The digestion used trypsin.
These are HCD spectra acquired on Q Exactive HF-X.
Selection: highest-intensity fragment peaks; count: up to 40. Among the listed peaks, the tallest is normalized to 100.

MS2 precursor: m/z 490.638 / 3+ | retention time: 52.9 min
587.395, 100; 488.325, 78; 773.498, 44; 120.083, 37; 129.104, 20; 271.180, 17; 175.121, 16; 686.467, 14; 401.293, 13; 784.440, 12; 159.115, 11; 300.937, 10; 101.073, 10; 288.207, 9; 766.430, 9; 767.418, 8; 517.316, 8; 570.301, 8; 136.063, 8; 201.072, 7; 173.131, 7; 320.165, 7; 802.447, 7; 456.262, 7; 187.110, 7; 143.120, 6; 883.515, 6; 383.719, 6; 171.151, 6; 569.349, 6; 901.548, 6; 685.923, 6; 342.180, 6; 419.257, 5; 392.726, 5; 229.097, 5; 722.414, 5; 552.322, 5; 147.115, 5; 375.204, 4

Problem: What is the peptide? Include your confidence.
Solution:
1. VKNNLQSVVSLLR 0.99

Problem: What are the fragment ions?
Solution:
y1: 175.121
y2: 288.207
y3: 401.293
y4: 488.325
y5: 587.395
y6: 686.467
y7: 773.498
y12 2+: 685.923
b4: 456.262
b5: 569.349
b7: 784.440
b7 2+: 392.726
b8: 883.515
y2-NH3: 271.180
b5-NH3: 552.322
b7-H2O: 766.430
b7-NH3: 767.418
b7-H2O 2+: 383.719
SV-CO internal: 159.115
SV internal: 187.110
NN internal: 229.097
NNL internal: 342.180
Q immonium: 101.073